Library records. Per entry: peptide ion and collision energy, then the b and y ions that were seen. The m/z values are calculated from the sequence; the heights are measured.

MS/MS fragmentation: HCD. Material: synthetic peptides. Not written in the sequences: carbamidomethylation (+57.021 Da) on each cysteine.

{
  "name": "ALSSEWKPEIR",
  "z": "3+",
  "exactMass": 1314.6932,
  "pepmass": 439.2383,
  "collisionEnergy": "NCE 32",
  "MZ": [1044.5472,957.5153,828.4727,642.3933,622.8353,571.2980,566.2933,522.7773,514.2984,479.2613,417.2456,414.7400,321.7003,288.2030,272.1605,257.6528,185.1284,175.1190],
  "RelativeIntensity": [146,671,2213,2927,426,391,4128,1289,10000,403,280,850,272,3413,135,359,1437,1084],
  "ion": ["y8+","y7+","y6+","y5+","y10++","b10++","y9++","y8++","y4+","y7++","y3+","y6++","y5++","y2+","b3+","y4++","b2+","y1+"]
}

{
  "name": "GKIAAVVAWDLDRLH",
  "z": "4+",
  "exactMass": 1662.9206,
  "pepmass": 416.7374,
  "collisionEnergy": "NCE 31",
  "MZ": [1025.5164,954.4792,768.3999,653.3729,639.4188,562.7960,540.2889,513.2618,477.7432,441.2820,425.2619,384.7036,370.2449,327.1901,299.2078,270.6788,269.1608,186.1237,156.0768],
  "RelativeIntensity": [362,1372,6372,2937,405,775,1065,2944,2766,5195,1302,805,895,396,343,224,791,652,10000],
  "ion": ["y8+","y7+","y6+","y5+","b7+","y9++","y4+","y8++","y7++","b5+","y3+","y6++","b4+","y5++","b3+","b6++","y2+","b2+","y1+"]
}

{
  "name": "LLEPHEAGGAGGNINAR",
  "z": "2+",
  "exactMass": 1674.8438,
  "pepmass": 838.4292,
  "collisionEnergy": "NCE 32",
  "MZ": [1320.6404,1223.5875,1086.5287,957.4861,886.4490,829.4275,790.4094,781.8871,772.4060,725.3451,719.3723,701.3689,660.8238,644.3475,612.2974,590.3297,360.1990,227.1754,175.1190],
  "RelativeIntensity": [2396,1366,4912,5498,4355,3372,743,312,414,635,760,1345,10000,612,3818,611,394,1215,1214],
  "ion": ["y14+","y13+","y12+","y11+","y10+","y9+","b7+","y16++","y8+","y15++","b6+","y7+","y14++","y6+","y13++","b5+","y3+","b2+","y1+"]
}

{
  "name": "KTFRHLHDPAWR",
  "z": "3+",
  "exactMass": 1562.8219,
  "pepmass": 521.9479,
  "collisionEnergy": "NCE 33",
  "MZ": [783.4624,781.3740,718.3707,670.3784,667.8469,644.3151,594.3127,533.3195,529.2881,518.2778,460.7643,447.7327,432.2354,392.2348,391.1906,361.1983,335.6928,265.1477,230.1499,175.1190],
  "RelativeIntensity": [592,442,2050,456,899,1261,239,267,10000,2935,1188,184,303,370,1191,158,260,406,85,3025],
  "ion": ["b6+","y6+","y11++","b5+","y10++","y5+","y9++","b4+","y4+","b8++","b7++","y7++","y3+","b6++","y6++","y2+","b5++","y4++","b2+","y1+"]
}

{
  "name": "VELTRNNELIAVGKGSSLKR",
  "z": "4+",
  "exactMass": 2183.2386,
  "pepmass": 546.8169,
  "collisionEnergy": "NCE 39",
  "MZ": [1069.5636,1002.6055,956.4796,931.5684,841.4652,832.4999,827.4370,775.4785,695.7307,652.7165,647.3835,627.3461,591.8275,590.3621,561.3126,558.3484,513.2947,503.3300,501.8064,478.7434,466.2878,416.7536,416.2980,388.2429,324.1954,303.2139,229.1183,175.1190],
  "RelativeIntensity": [675,2401,1841,2413,2377,7866,530,1370,632,1205,9331,343,945,1316,322,1415,282,760,2686,417,2150,3433,296,1301,404,753,4109,10000],
  "ion": ["b9+","y10+","b8+","y9+","b16++","y8+","b7+","y7+","y19+++","y18+++","y6+","b11++","b10++","y5+","b16+++","y11++","b14+++","y4+","y10++","b8++","y9++","y8++","y3+","y7++","y6++","y2+","b2+","y1+"]
}

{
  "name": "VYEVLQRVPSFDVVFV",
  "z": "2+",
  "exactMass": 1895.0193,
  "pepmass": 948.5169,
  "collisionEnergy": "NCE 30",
  "MZ": [1633.8948,1631.8792,1532.8108,1433.7423,1164.6411,987.5622,909.4716,888.4938,766.9090,717.3748,604.3341,491.2500,392.1816,265.1547,263.1390],
  "RelativeIntensity": [801,1556,1989,2847,1089,10000,1597,3479,1769,3103,878,1654,4104,5532,2178],
  "ion": ["y14+","b14+","b13+","b12+","y10+","b8+","y8+","b7+","b13++","b12++","b5+","b4+","b3+","y2+","b2+"]
}

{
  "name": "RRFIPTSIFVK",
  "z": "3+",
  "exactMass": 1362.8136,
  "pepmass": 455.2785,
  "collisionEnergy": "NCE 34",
  "MZ": [1118.6470,971.5785,858.4944,791.4662,771.4624,694.4134,609.3613,593.3657,573.3620,559.8271,506.3337,486.2929,460.2779,429.7509,396.2367,393.2496,386.2348,335.7110,313.2095,287.1846,246.1812,230.6426,157.1084,147.1128],
  "RelativeIntensity": [356,884,379,290,45,177,889,150,206,8564,82,10000,103,6890,143,430,420,79,97,157,1103,175,153,3303],
  "ion": ["b9+","b8+","b7+","y7+","b6+","y6+","b10++","y5+","b4+","b9++","y4+","b8++","b3+","b7++","y7++","y3+","b6++","b5++","b2+","b4++","y2+","b3++","b2++","y1+"]
}